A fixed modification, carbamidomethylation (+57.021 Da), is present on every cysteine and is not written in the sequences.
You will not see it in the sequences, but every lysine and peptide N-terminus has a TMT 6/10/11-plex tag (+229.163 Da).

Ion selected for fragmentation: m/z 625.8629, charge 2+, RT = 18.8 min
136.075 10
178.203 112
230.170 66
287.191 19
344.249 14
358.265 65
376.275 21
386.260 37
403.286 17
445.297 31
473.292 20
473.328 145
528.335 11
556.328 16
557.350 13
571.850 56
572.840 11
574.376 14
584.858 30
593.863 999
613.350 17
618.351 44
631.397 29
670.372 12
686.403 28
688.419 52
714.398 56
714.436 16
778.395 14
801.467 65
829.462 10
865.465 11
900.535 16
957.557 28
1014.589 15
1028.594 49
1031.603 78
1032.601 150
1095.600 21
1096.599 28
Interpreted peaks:
* 376.275 = y1
* 473.328 = y2
* 574.376 = y3
* 631.397 = y4
* 865.465 = y6
* 287.191 = b1
* 386.260 = b2
* 473.292 = b3
* 778.395 = b6
* 557.350 = y3-NH3
* 714.436 = y5-CH4SO
* 801.467 = y6-CH4SO
* 900.535 = y7-CH4SO
* 556.328 = b4-CH4SO
* 613.350 = b5-CH4SO
* 714.398 = b6-CH4SO
* 358.265 = a2
* 445.297 = a3
* 593.863 = prec-CH4SO(2+)
* 230.170 = intact tag
Suggested sequence: GVSM[Oxidation]GTPK
Reliability: high, 99%
Modifications: oxidation on M4
Molecular formula: C48[13C]8H97N11[15N]2O16S
Mass error: +0.5 ppm
Explained intensity: 68%
Bonds covered: 7 of 7
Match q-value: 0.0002
Source protein: Cation-independent mannose-6-phosphate receptor (Igf2r, Q07113)
Protein's organism: Mus musculus
Precursor neutral mass: 1249.711 Da
Order not shown by the fragments: none

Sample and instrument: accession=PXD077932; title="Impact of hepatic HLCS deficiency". The sample is from Mus musculus. Conditions of this sample: run type: fraction series; material: liver; genotype: Hlcs floxed; time: 24 h fasted; tmt mix: eGFP-injected control and iCre-injected Hlcs liver knockout; fraction: 2. Digestion enzyme: trypsin. Which instrument and fragmentation? Orbitrap Fusion Lumos and HCD.